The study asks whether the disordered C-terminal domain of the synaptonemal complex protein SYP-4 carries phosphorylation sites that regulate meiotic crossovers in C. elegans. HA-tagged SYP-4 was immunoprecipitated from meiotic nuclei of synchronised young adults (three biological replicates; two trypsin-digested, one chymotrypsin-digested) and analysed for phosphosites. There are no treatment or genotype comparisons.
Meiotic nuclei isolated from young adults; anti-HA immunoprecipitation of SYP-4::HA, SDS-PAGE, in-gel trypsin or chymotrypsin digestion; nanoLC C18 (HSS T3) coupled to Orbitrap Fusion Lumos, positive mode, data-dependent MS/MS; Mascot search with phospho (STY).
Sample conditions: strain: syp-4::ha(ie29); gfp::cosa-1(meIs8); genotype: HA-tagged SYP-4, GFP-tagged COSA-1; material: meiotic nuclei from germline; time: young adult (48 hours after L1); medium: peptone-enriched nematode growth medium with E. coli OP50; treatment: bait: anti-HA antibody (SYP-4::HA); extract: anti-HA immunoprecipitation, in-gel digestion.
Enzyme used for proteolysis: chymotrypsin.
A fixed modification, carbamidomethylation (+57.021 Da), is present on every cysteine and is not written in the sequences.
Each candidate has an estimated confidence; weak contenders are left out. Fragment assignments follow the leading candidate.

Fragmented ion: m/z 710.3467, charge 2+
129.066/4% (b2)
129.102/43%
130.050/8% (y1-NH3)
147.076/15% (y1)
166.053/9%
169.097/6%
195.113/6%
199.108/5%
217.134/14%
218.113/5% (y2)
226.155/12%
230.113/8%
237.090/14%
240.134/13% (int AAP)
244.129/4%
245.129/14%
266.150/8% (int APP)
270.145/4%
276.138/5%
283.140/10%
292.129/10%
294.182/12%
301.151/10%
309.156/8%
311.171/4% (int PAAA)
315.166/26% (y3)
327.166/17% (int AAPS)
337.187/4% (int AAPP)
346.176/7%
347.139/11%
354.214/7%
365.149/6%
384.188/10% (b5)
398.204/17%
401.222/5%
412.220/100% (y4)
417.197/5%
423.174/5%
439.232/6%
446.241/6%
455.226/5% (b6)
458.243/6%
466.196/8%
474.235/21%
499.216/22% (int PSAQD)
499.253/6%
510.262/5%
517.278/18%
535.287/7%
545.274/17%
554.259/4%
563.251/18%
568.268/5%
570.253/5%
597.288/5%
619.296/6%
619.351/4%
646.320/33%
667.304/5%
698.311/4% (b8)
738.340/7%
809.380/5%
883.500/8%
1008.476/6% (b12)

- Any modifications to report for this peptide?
  No, nothing to report.

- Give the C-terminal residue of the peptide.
  Glutamine [Q].

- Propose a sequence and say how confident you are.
  * GAAPSAQDPAAAPPAQ (very high, 99%)

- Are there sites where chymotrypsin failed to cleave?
  None.

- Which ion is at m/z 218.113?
  The ion y2 accounts for m/z 218.113: the last 2 residues (AQ), charge 1+.